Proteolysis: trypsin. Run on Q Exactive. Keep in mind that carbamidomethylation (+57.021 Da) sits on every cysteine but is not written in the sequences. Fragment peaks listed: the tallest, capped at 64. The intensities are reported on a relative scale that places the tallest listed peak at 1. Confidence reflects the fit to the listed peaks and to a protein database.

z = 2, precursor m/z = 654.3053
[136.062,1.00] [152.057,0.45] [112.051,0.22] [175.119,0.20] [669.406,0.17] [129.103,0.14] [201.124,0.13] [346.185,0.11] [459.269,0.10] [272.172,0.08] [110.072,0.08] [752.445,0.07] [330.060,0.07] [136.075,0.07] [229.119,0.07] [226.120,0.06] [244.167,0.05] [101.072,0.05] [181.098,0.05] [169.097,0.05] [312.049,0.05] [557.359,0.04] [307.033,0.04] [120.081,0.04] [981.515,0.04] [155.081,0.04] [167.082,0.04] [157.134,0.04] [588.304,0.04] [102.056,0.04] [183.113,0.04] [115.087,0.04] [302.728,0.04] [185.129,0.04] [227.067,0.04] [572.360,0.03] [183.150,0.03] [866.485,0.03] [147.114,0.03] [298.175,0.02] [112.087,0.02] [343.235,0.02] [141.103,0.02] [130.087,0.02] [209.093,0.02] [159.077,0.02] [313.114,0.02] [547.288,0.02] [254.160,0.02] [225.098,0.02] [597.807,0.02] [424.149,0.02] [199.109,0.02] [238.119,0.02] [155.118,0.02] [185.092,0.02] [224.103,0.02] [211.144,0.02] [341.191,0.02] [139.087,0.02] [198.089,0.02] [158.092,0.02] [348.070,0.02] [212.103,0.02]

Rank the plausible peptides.
VEDNT(ph)PILGNR (0.99)

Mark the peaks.
175.119 is y1 | 669.406 is y6 | 201.124 is a2 | 346.185 is y3 | 459.269 is y4 | 752.445 is y7-H3PO4 | 229.119 is b2 | 981.515 is y9-H3PO4 | 102.056 is imm(E) | 866.485 is y8-H3PO4 | 112.087 is imm(R-NH3) | 158.092 is y1-NH3